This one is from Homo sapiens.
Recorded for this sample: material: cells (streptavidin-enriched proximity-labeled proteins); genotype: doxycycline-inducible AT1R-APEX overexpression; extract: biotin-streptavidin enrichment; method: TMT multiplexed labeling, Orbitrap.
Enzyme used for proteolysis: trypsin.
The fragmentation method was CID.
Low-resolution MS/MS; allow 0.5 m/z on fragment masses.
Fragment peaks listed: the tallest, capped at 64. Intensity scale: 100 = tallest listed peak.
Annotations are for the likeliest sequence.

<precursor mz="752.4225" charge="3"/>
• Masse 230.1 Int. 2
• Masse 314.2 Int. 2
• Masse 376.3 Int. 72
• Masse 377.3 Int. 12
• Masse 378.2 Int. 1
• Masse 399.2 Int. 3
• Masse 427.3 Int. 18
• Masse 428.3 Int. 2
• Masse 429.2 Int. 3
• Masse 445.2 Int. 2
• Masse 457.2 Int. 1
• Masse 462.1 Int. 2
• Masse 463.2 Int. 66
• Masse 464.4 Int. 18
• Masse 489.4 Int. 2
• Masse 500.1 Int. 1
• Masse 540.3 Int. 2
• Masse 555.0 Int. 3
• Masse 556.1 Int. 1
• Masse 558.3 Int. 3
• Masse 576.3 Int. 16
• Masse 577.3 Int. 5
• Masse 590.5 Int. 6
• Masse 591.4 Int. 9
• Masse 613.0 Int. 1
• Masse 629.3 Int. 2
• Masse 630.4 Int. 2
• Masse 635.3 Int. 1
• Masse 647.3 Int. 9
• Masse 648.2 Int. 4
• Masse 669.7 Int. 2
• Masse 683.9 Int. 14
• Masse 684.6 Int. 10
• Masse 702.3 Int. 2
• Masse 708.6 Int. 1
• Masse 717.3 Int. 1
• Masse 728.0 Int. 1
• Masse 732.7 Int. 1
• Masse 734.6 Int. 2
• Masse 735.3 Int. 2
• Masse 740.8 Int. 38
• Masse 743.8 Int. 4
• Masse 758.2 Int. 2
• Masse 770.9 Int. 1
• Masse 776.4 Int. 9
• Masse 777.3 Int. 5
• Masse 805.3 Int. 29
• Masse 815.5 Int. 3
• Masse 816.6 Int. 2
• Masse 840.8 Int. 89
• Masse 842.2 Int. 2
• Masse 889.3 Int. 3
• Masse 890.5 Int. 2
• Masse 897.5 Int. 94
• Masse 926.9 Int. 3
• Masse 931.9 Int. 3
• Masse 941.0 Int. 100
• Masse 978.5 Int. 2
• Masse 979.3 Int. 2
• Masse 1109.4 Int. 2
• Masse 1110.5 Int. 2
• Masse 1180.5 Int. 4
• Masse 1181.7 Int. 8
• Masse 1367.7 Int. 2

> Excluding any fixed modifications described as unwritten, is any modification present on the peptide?
Yes. To be listed: a TMT 6/10/11-plex tag on the N-terminus and a TMT 6/10/11-plex tag on K17.

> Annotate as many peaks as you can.
y1 +K(tmt) = 376.3; y2 +S = 463.2; y3 +L = 576.3; y4 +A = 647.3; y5 +E = 776.4; y6 +L = 889.3; b3 +(tmt)-GAV = 457.2; b6 +SSA = 702.3; b7 +L = 815.5; b8 +Y = 978.5; b9 +M = 1109.4; b10 +A = 1180.5; b11++ +W = 683.9; b12++ +L = 740.8; b13++ +E = 805.3; b14++ +A = 840.8; b15++ +L = 897.5; y3-H2O = 558.3; y4-H2O = 629.3; a3 = 429.2; y1 isotope = 377.3; y2 isotope = 464.4; y3 isotope = 577.3; y4 isotope = 648.2

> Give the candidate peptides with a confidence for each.
(tmt)-GAVSSALYMAWLEALSK(tmt), very high

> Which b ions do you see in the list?
b3, b6, b7, b8, b9, b10, b11, b12, b13, b14 and b15.

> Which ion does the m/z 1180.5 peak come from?
The peak at m/z 1180.5 is the ion b10, which here means the first 10 residues (GAVSSALYMA), charge 1+.

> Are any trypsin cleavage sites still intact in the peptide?
None were missed.

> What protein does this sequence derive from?
Solute carrier family 12 member 2 (SLC12A2, P55011), residues 1176 to 1192.